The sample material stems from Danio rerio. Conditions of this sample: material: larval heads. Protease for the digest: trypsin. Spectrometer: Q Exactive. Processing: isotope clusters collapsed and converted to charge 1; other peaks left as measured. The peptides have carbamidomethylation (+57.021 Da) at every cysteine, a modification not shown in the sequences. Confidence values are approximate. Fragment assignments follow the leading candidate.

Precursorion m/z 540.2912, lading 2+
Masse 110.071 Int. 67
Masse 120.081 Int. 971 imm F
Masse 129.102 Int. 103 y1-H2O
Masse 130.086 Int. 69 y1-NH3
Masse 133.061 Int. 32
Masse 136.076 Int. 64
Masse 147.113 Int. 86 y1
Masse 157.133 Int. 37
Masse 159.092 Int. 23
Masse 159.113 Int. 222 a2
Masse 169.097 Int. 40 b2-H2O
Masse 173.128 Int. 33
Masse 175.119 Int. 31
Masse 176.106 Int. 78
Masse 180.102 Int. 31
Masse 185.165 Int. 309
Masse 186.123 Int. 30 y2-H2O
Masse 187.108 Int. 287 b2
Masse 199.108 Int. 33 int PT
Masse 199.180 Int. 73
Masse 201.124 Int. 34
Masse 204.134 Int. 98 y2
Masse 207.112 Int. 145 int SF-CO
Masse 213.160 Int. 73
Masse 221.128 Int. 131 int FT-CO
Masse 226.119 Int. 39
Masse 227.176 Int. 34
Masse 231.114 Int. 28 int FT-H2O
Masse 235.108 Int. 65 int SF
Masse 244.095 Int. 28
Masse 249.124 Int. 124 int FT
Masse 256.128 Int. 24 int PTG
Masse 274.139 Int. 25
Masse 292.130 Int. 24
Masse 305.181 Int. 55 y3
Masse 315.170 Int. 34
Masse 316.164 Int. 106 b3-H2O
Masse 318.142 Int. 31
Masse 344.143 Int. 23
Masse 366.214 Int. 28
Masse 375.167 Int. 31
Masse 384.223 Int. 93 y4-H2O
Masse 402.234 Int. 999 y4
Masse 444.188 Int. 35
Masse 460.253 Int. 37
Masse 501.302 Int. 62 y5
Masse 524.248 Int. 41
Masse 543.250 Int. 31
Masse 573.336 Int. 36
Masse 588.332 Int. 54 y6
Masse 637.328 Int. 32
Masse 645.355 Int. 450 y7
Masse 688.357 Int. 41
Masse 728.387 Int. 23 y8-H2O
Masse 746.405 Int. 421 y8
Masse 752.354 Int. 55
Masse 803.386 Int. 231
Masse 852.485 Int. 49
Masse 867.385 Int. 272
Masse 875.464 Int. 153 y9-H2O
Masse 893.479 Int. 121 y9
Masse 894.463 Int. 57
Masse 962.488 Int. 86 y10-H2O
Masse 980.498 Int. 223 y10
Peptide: VSFTGSVPTGK, 0.99
Monoisotopic mass: 1078.5659 Da
Mass error: +1.8 ppm
Matched intensity: 72%
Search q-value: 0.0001
Neutral mass: 1078.568 Da
Residues whose order the peaks leave open: none